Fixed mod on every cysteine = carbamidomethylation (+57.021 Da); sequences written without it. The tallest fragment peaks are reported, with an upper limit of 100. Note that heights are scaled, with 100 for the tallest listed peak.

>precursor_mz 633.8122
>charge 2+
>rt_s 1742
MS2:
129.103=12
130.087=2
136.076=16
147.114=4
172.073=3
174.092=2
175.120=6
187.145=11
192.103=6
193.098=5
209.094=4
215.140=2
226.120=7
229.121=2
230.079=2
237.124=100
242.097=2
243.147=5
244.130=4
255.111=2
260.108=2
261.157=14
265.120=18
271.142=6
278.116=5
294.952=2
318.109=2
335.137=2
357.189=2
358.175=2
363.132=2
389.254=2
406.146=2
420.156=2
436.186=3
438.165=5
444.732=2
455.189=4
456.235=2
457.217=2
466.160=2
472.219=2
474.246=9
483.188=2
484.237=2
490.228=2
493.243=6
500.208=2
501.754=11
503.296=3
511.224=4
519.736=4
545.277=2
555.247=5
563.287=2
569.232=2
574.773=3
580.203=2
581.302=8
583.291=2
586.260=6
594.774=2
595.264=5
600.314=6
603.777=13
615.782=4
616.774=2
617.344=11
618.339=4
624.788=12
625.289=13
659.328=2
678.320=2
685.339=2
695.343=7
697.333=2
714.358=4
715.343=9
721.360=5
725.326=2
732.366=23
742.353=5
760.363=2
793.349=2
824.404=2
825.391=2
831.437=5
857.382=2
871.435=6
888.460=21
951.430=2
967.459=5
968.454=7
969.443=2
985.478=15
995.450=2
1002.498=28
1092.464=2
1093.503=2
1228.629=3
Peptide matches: {"TYNGVDNNKNK": "secure"}
Modifications: none; Molecular formula: C52H83N17O20; Intensity explained: 60%; Source protein: Septin-7 (SEPTIN7, Q16181); Taxon: Homo sapiens; Stretches of unproven order: none
Peak annotations:
* 237.12 = a(2)
* 1002.50 = y(9)
* 732.37 = y(6)
* 888.46 = y(8)
* 265.12 = b(2)
* 136.08 = imm(Y)
* 985.48 = y(9)-NH3
* 261.16 = y(2)
* 129.10 = y(1)-H2O
* 501.75 = y(9)++
* 617.34 = y(5)
* 715.34 = y(6)-NH3
* 871.44 = y(8)-NH3
* 493.24 = y(9)-NH3++
* 271.14 = int. NGV
* 600.31 = y(5)-NH3
* 243.15 = y(2)-H2O
* 278.12 = int. YN
* 831.44 = y(7)
* 147.11 = y(1)
* 714.36 = y(6)-H2O
* 244.13 = y(2)-NH3
* 574.77 = y(10)-NH3++
* 503.30 = y(4)
* 172.07 = int. NG
* 436.19 = b(4)
* 389.25 = y(3)
* 472.22 = int. DNNK
* 444.73 = y(8)++
* 130.09 = y(1)-NH3
* 583.29 = y(10)++
* 335.14 = int. YNG
* 230.08 = int. DN
* 358.18 = y(6)-NH3++
* 357.19 = int. NNK

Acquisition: The material is from Homo sapiens. Fragmentation mode: HCD.